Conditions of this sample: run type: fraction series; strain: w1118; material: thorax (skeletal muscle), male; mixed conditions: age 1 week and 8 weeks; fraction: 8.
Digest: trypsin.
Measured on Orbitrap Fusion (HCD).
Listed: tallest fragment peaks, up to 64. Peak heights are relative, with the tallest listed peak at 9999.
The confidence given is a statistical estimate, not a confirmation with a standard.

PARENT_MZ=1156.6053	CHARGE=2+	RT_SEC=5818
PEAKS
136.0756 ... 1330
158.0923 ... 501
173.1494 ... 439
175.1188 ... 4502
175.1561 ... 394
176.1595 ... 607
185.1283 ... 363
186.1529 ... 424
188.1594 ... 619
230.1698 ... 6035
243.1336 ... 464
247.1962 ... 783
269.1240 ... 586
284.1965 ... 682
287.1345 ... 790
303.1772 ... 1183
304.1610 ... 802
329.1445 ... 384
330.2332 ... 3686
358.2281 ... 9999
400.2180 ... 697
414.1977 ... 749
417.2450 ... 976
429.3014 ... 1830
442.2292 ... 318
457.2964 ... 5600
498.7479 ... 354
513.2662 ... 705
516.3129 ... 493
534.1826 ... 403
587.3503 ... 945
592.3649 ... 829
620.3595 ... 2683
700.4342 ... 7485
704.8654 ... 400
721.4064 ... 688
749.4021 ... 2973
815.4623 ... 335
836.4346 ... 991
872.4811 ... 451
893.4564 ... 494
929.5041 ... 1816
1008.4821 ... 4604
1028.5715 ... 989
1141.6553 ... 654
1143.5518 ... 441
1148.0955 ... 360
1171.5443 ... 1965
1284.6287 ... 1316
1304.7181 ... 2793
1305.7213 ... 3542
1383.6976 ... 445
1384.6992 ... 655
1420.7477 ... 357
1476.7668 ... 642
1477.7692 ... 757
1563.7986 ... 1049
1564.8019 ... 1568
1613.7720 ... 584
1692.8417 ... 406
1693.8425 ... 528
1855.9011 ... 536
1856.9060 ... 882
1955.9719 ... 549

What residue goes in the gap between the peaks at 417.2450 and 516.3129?
The step is 99.0679; valine (V) has residue mass 99.0684 and matches it.

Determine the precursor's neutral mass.
Result 2311.196 Da; calc: (m/z − 1.00728) × 2.

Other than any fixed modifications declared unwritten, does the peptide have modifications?
Yes. Modification(s): a TMT 6/10/11-plex tag on the N-terminus.

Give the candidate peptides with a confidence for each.
  [+229.1629]-QVYESGDYLVGGDLAVIER (high)

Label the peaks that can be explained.
136.0756 imm(Y)
158.0923 y1-NH3
175.1188 y1
185.1283 int(LA)
230.1698 tag ion
243.1336 int(IE)
284.1965 int(LAV)
287.1345 y2-NH3
304.1610 y2
329.1445 int(VGGD)
330.2332 a1
358.2281 b1
400.2180 y3-NH3
417.2450 y3
429.3014 a2
457.2964 b2
516.3129 y4
587.3503 y5
592.3649 a3
620.3595 b3
700.4342 y6
721.4064 a4
749.4021 b4
815.4623 y7
836.4346 b5
872.4811 y8
893.4564 b6
929.5041 y9
1008.4821 b7
1028.5715 y10
1141.6553 y11
1143.5518 a8
1148.0955 precursor-NH3(2+)
1171.5443 b8
1284.6287 b9
1304.7181 y12
1305.7213 y12 iso1
1383.6976 b10
1384.6992 b10 iso1
1476.7668 y14
1477.7692 y14 iso1
1563.7986 y15
1564.8019 y15 iso1
1692.8417 y16
1693.8425 y16 iso1
1855.9011 y17
1856.9060 y17 iso1